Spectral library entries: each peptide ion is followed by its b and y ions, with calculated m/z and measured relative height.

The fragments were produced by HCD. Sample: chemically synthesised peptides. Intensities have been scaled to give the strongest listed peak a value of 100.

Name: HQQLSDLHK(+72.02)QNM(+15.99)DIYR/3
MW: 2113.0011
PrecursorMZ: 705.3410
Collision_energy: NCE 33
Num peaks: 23
175.119 76 y1
266.125 100 b2
338.182 29 y2
394.183 21 b3
451.266 86 y3
480.238 17 b8²⁺
507.267 18 b4
566.293 34 y4
578.277 18 y8²⁺
580.296 16 b9²⁺
646.806 48 y9²⁺
701.347 12 b11²⁺
703.348 42 y10²⁺
709.326 72 b6
713.329 9 y5
804.378 13 y12²⁺
822.410 79 b7
827.372 26 y6
860.920 13 y13²⁺
924.949 13 y14²⁺
955.430 55 y7
959.469 21 b8
1155.546 55 y8

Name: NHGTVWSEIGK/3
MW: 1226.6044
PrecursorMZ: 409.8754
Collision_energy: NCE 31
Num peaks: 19
147.113 16 y1
159.113 1 y3²⁺
204.134 21 y2
252.109 13 b2
255.127 1 b5²⁺
267.150 1 y5²⁺
309.131 5 b3
317.218 14 y3
348.167 3 b6²⁺
409.724 5 y7²⁺
410.178 100 b4
446.261 10 y4
456.204 1 b8²⁺
509.247 14 b5
533.293 35 y5
695.326 2 b6
719.372 10 y6
782.358 1 b7
818.441 1 y7

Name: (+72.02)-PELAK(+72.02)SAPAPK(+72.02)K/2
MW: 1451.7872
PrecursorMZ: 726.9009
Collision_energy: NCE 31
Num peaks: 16
147.113 68 y1
170.081 22 b1
299.124 44 b2
347.229 14 y2
412.208 59 b3
444.282 90 y3
483.245 100 b4
612.372 58 y5
683.361 15 b5
683.409 14 y6
770.441 49 y7
938.483 4 b8
970.557 35 y8
1041.594 57 y9
1106.573 7 b10
1154.678 5 y10

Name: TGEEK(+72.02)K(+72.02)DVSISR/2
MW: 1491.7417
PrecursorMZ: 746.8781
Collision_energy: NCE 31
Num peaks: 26
159.076 31 b2
175.119 42 y1
262.151 58 y2
288.119 40 b3
375.235 19 y3
417.162 16 b4
438.743 1 y7²⁺
462.267 69 y4
466.714 3 b7²⁺
538.801 9 y8²⁺
561.336 30 y5
603.322 6 y9²⁺
616.306 9 b10²⁺
617.278 15 b5
667.844 3 y10²⁺
676.362 65 y6
817.394 9 b6
876.479 100 y7
932.421 8 b7
1031.489 8 b8
1076.595 28 y8
1118.521 2 b9
1205.637 31 y9
1318.637 2 b11
1334.680 6 y10
1391.701 4 y11

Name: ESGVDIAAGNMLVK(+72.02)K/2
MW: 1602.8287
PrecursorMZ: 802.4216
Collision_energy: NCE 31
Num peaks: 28
147.113 22 y1
217.082 18 b2
274.103 42 b3
347.229 88 y2
373.172 17 b4
446.297 34 y3
488.199 27 b5
502.284 4 y9²⁺
558.826 1 y10²⁺
559.381 16 y4
601.283 7 b6
616.339 2 y11²⁺
665.874 1 y12²⁺
672.320 8 b7
690.422 6 y5
729.369 1 b14²⁺
743.357 2 b8
800.378 1 b9
804.465 9 y6
861.486 48 y7
914.421 1 b10
932.523 64 y8
1003.560 100 y9
1116.645 20 y10
1231.672 39 y11
1257.614 1 b13
1330.740 2 y12
1387.761 3 y13

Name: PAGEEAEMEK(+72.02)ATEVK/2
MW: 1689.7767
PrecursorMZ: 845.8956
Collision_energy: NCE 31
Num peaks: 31
147.113 45 y1
169.097 100 b2
226.119 32 b3
246.181 31 y2
355.161 63 b4
375.224 37 y3
476.271 19 y4
484.204 28 b5
547.309 44 y5
555.241 31 b6
572.745 18 b10²⁺
608.264 1 b11²⁺
658.787 7 b12²⁺
684.284 23 b7
733.340 1 y12²⁺
747.425 14 y6
761.851 4 y13²⁺
797.369 8 y14²⁺
815.324 14 b8
876.467 20 y7
944.367 15 b9
1007.508 46 y8
1136.550 26 y9
1144.483 9 b10
1207.588 59 y10
1215.520 6 b11
1316.568 5 b12
1336.630 22 y11
1445.610 3 b13
1465.673 1 y12
1522.694 40 y13

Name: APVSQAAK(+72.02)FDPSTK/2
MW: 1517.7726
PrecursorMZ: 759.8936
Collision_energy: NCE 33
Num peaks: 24
147.113 5 y1
169.097 39 b2
248.160 11 y2
268.166 11 b3
335.193 7 y3
355.198 7 b4
413.227 2 b8²⁺
432.245 100 y4
483.251 12 y8²⁺
483.256 12 b5
547.272 11 y5
554.293 9 b6
625.330 4 b7
694.341 13 y6
724.375 3 y13²⁺
825.446 4 b8
894.457 13 y7
965.494 24 y8
972.515 1 b9
1036.531 24 y9
1087.542 5 b10
1164.589 7 y10
1251.622 35 y11
1350.690 9 y12

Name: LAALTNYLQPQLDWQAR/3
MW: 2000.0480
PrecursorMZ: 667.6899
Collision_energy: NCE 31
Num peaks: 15
175.119 42 y1
185.128 34 b2
246.156 5 y2
256.166 36 b3
369.250 12 b4
374.215 5 y3
458.735 6 y7²⁺
507.262 8 y8²⁺
584.340 14 b6
675.321 32 y5
747.404 25 b7
788.405 27 y6
916.464 13 y7
1013.516 100 y8
1141.575 12 y9

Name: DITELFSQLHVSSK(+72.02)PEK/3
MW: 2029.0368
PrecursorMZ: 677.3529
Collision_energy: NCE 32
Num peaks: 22
147.113 49 y1
229.118 100 b2
276.155 17 y2
330.166 18 b3
373.208 90 y3
459.209 25 b4
548.803 18 y9²⁺
572.293 17 b5
656.349 29 y11²⁺
660.356 29 y5
729.367 5 b13²⁺
729.883 8 y12²⁺
747.388 30 y6
786.425 50 y13²⁺
829.425 29 b14²⁺
846.457 21 y7
850.946 17 y14²⁺
901.470 5 y15²⁺
983.516 20 y8
1096.600 27 y9
1311.690 9 y11
1458.759 5 y12

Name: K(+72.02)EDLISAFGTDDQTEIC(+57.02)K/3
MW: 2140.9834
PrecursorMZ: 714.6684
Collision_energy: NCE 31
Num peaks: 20
147.113 100 y1
210.617 3 y3²⁺
307.143 4 y2
325.663 15 y5²⁺
336.184 21 b5²⁺
379.700 7 b6²⁺
415.219 21 b7²⁺
445.193 61 b3
488.753 3 b8²⁺
549.270 19 y4
558.277 36 b4
625.301 3 b11²⁺
671.361 10 b5
778.376 3 y6
797.368 6 b14²⁺
829.430 23 b7
861.889 13 b15²⁺
893.403 2 y7
976.499 19 b8
1166.499 11 y10